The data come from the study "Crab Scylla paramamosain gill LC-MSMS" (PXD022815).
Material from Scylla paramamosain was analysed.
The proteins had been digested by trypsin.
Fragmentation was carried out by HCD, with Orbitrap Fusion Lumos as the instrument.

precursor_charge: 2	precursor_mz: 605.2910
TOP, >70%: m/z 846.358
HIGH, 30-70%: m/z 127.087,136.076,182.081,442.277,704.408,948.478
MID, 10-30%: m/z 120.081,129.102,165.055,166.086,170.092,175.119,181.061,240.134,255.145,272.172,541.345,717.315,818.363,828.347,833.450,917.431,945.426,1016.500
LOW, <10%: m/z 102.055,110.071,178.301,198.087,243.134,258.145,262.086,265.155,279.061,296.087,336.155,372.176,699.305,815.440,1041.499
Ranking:
* ESNRTEEVVF | fairly confident
Mods: none | Chemical formula: C51H80N14O20 | Calculated monoisotopic mass: 1208.5673 Da | Precursor mass error: +0.1 ppm | Cleavages seen: 4 of 9 | Observed mass: 1208.567 Da | Cleavage: one end was not made by the enzyme | Order taken from the database: E1-E6
Assigned peaks: 102.055 = a1, 120.081 = immonium F, 166.086 = y1, 265.155 = y2, 699.305 = b6-H2O, 717.315 = b6, 818.363 = a7, 828.347 = b7-H2O, 846.358 = b7, 917.431 = a8, 945.426 = b8